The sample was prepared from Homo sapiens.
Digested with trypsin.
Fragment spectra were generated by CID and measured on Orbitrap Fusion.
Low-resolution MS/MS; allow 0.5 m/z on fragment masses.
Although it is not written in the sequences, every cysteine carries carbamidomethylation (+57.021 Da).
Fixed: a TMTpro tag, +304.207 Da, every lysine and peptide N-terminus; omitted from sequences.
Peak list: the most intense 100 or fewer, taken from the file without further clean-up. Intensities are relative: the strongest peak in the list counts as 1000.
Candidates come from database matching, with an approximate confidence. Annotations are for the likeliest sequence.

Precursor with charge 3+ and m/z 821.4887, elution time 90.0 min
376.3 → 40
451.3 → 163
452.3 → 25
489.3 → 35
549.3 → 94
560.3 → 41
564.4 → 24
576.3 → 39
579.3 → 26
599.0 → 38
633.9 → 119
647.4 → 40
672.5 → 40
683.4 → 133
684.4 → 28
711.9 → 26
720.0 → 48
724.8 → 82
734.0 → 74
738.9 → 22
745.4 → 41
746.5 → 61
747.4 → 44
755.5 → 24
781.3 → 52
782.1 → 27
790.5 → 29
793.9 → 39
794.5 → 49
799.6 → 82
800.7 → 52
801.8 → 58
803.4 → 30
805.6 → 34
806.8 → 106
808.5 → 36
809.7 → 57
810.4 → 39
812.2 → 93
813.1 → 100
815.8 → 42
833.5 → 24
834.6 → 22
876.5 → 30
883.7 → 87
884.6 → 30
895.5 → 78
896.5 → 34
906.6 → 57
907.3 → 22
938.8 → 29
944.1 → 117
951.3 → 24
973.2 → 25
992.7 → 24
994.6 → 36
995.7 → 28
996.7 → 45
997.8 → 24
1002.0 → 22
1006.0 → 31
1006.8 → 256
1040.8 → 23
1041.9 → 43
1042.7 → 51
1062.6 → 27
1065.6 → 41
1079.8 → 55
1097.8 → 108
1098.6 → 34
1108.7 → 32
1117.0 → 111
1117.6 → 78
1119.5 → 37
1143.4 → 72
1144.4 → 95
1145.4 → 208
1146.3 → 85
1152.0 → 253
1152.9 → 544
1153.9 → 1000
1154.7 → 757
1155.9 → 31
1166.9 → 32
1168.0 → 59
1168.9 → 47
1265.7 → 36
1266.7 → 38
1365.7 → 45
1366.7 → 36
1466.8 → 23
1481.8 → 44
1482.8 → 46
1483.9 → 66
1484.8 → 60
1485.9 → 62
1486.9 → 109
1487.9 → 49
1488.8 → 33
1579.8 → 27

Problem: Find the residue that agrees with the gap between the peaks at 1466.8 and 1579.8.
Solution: They sit 113.0 apart, and that matches leucine or isoleucine (L/I) (residue mass 113.1).

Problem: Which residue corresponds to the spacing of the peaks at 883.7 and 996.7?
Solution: They sit 113.0 apart, and that matches leucine or isoleucine (L/I) (residue mass 113.1).

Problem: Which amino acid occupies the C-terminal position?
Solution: Lysine (K)

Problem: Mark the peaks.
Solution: y1 (451.3), y1 M+1 (452.3), y4 2+ (549.3), b8 2+ (633.9), y6 2+ (672.5), b9 2+ (683.4), b10-H2O 2+ (724.8), b10 2+ (734.0), b11 2+ (790.5), b5 (876.5), y2 (883.7), y2 M+1 (884.6), y3 (996.7), y3 M+1 (997.8), b12 2+ (1006.8), y4-H2O (1079.8), y4 (1097.8), y4 M+1 (1098.6), b7 (1119.5), b8 (1266.7), b9 (1365.7), b9 M+1 (1366.7), b10 (1466.8), b11 (1579.8)

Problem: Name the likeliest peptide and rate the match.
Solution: RTNAENEFVTIKK
Probability correct: 0.99